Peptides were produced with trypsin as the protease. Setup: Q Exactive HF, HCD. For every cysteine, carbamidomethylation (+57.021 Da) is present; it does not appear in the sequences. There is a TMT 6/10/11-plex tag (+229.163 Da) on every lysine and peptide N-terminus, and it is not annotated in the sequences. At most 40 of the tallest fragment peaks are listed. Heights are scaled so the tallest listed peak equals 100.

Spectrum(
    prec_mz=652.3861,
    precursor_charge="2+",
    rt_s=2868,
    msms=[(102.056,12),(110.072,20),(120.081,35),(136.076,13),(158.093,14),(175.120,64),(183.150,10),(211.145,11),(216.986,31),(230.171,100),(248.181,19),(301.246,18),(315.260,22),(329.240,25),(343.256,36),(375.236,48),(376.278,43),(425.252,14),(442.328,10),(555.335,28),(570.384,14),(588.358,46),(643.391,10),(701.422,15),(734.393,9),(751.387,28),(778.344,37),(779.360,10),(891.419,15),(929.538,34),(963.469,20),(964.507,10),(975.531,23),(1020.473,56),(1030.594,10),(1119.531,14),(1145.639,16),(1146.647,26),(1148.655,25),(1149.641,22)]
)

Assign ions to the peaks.
  175.120 y1 +R
  375.236 y3 +TV
  734.393 y6 +MLD
  975.531 y8 +LQ
  329.240 b1 +V
  442.328 b2 +L
  570.384 b3 +Q
  701.422 b4 +M
  929.538 b6 +LD
  1030.594 b7 +T
  158.093 y1-NH3
  301.246 a1
  643.391 precursor-H2O++
  230.171 intact tag

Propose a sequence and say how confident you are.
- VLQMLDTVR | 0.99

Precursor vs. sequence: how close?
Since the calculated m/z is 652.3839, the error works out to +3.4 ppm.

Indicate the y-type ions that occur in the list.
y1, y3, y6 and y8.